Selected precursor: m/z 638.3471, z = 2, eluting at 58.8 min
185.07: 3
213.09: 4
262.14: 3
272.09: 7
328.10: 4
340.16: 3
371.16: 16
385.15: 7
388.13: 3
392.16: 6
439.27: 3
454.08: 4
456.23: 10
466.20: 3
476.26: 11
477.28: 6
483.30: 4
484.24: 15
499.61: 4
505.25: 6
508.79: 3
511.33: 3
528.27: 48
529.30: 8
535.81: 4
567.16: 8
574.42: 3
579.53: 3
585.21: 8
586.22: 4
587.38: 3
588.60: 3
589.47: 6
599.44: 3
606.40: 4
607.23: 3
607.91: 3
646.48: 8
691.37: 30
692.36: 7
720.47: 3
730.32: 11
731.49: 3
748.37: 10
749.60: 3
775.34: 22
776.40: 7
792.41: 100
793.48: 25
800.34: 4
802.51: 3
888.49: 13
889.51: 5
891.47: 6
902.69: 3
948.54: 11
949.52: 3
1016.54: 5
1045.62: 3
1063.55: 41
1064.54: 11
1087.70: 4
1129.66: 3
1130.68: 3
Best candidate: VIDGVTYPGNIK
ID confidence: 0.90
Mods: none | Intensity explained: 72% | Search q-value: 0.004 | From protein: Inter-alpha-trypsin inhibitor heavy chain H4 (ITIH4, Q3T052) | Residues: 86-97 | Precursor neutral mass: 1274.680 Da
Marked peaks:
528.27 y5+
691.37 y6+
792.41 y7+
891.47 y8+
948.54 y9+
1063.55 y10+
213.09 b2+
328.10 b3+
385.15 b4+
484.24 b5+
585.21 b6+
748.37 b7+
1016.54 b10+
1129.66 b11+
511.33 y5-NH3+
775.34 y7-NH3+
567.16 b6-H2O+
730.32 b7-H2O+
185.07 a2+
456.23 a5+
529.30 y5+ iso1
586.22 b6+ iso1
692.36 y6+ iso1
731.49 b7-H2O+ iso1
776.40 y7-NH3+ iso1
793.48 y7+ iso1
949.52 y9+ iso1
1064.54 y10+ iso1
1130.68 b11+ iso1

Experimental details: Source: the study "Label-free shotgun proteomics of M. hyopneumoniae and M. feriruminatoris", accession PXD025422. The study covers Mesomycoplasma hyopneumoniae 232 and Mycoplasma feriruminatoris. Sample details: strain: 232; material: cells; medium: Hayflick medium without glucose with 0.5% sodium pyruvate; time: 48 h growth. The enzyme used for digestion was trypsin. Instrument: LTQ Orbitrap Velos; fragmentation: CID. Low-resolution MS/MS; allow 0.5 m/z on fragment masses.